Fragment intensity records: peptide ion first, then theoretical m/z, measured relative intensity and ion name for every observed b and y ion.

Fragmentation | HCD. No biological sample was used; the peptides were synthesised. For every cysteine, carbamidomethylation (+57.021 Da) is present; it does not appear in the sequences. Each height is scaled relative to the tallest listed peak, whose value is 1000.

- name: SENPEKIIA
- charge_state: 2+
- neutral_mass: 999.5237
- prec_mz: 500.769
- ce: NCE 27
No.	peak_mz	I(rel)	annotation
1	203.139	180	y2+
2	217.082	510	b2+
3	316.223	10	y3+
4	331.125	140	b3+
5	335.710	120	y6++
6	343.161	20	b6++
7	392.732	180	y7++
8	399.703	80	b7++
9	444.318	40	y4+
10	456.245	30	b8++
11	557.220	40	b5+
12	573.361	30	y5+
13	670.413	530	y6+
14	685.315	160	b6+
15	784.456	250	y7+
16	798.399	1000	b7+
17	911.483	120	b8+

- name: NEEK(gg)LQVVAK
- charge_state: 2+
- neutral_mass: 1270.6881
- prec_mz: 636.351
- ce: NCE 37
No.	peak_mz	I(rel)	annotation
1	147.113	560	y1+
2	218.150	1000	y2+
3	244.093	400	b2+
4	317.218	560	y3+
5	373.135	170	b3+
6	416.287	360	y4+
7	450.287	40	y7++
8	544.345	430	y5+
9	615.273	60	b4+
10	657.429	690	y6+
11	728.357	60	b5+
12	856.416	60	b6+
13	899.567	210	y7+
14	955.484	50	b7+
15	1028.610	210	y8+

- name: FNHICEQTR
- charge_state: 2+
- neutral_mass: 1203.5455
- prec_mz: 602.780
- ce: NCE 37
No.	peak_mz	I(rel)	annotation
1	175.119	110	y1+
2	262.119	30	b2+
3	276.167	40	y2+
4	399.178	290	b3+
5	404.225	110	y3+
6	472.224	310	y7++
7	529.246	50	y8++
8	533.268	100	y4+
9	693.298	1000	y5+
10	806.383	710	y6+
11	943.441	190	y7+
12	1057.484	20	y8+

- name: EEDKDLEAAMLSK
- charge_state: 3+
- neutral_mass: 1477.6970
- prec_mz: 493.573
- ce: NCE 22
No.	peak_mz	I(rel)	annotation
1	147.113	40	y1+
2	234.145	130	y2+
3	239.638	60	y4++
4	259.092	20	b2+
5	275.157	80	y5++
6	310.675	210	y6++
7	347.229	250	y3+
8	375.197	50	y7++
9	430.188	30	b7++
10	465.706	30	b8++
11	478.269	510	y4+
12	501.225	30	b9++
13	549.307	620	y5+
14	553.300	30	y10++
15	610.813	200	y11++
16	617.241	20	b5+
17	620.344	1000	y6+
18	675.334	40	y12++
19	730.325	30	b6+
20	749.386	220	y7+
21	859.368	50	b7+
22	930.405	20	b8+
23	1001.442	10	b9+

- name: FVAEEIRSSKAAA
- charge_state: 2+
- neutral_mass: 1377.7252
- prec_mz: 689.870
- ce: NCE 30
No.	peak_mz	I(rel)	annotation
1	161.092	86	y2+
2	232.129	57	y3+
3	247.144	686	b2+
4	318.181	143	b3+
5	360.224	57	y4+
6	447.224	57	b4+
7	531.283	86	y10++
8	566.801	371	y11++
9	574.309	114	b10++
10	609.828	686	b11++
11	616.336	143	y12++
12	645.346	543	b12++
13	689.350	1000	b6+
14	803.473	143	y8+
15	845.452	57	b7+
16	932.516	171	y9+
17	1019.516	86	b9+
18	1061.559	200	y10+
19	1132.596	800	y11+
20	1147.611	171	b10+
21	1218.648	29	b11+

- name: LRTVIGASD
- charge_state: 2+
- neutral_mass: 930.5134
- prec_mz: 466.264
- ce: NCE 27
No.	peak_mz	I(rel)	annotation
1	134.045	270	y1+
2	221.077	870	y2+
3	270.192	20	b2+
4	292.114	40	y3+
5	320.711	10	b6++
6	349.135	70	y4+
7	356.229	80	b7++
8	371.240	10	b3+
9	399.745	110	b8++
10	462.219	40	y5+
11	470.309	100	b4+
12	583.393	420	b5+
13	640.414	240	b6+
14	711.451	1000	b7+
15	798.483	230	b8+